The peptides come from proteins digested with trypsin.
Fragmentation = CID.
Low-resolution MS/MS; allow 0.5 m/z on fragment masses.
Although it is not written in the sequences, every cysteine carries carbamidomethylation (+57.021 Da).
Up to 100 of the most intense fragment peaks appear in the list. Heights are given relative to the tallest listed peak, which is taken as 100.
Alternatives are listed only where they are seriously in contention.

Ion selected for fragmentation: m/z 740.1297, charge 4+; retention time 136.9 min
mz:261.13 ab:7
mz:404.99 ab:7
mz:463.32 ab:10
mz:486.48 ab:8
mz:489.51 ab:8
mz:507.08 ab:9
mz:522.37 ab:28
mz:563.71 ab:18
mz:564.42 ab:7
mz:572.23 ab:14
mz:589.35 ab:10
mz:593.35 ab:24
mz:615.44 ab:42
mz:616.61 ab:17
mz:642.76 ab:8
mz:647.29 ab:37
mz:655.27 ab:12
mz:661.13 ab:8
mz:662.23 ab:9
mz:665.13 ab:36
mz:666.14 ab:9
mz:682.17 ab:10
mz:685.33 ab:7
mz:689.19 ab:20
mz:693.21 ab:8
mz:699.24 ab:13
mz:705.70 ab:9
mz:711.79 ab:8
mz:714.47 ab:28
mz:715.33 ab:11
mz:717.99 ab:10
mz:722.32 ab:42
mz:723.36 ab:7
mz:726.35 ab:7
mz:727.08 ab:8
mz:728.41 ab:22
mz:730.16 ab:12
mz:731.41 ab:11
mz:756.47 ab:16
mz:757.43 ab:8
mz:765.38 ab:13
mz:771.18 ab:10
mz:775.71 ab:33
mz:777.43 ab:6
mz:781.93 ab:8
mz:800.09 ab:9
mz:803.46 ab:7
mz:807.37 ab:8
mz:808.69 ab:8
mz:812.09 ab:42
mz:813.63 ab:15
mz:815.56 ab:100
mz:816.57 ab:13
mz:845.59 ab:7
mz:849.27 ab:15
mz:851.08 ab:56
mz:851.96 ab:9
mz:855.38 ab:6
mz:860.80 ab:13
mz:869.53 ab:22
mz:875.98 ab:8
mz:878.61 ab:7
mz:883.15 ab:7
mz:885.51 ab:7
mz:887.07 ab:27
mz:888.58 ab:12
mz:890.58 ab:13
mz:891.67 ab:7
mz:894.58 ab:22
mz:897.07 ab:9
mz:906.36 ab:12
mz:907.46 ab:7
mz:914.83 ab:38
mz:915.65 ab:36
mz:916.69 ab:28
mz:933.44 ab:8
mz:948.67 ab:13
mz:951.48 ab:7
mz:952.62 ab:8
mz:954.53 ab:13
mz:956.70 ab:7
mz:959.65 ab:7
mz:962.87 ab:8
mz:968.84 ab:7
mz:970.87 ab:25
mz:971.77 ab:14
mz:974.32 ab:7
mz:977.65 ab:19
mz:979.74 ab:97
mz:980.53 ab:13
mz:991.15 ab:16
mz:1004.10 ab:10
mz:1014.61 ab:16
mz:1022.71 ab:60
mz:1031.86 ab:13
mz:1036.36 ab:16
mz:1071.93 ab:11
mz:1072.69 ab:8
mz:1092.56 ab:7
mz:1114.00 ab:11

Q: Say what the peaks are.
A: 486.48 y4, 615.44 y5 +E, 714.47 y6 +V, 815.56 y7 +T, 914.83 y8 +V, 689.19 y12++, 812.09 y14++ +FV, 869.53 y15++ +D, 991.15 y17++ +DQ, 647.29 b5, 807.37 b6 +C, 878.61 b7 +A, 977.65 b8 +V, 1092.56 b9 +D, 1022.71 b17++, 959.65 b8-H2O, 616.61 y5 isotope, 715.33 y6 isotope, 816.57 y7 isotope

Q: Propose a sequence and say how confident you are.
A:
  YLQEICAVDQDFVK[Label:13C(6)15N(2)]NPDVTVEAFLK[Label:13C(6)15N(2)] (confidence 0.99)

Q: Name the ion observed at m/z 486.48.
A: That peak, m/z 486.48, is y4: the last 4 residues (AFLK), charge 1+.

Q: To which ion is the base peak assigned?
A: The ion y7 gives the peak at m/z 815.56; it corresponds to the last 7 residues (TVEAFLK), charge 1+.

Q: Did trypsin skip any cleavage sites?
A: Missed cleavages: none.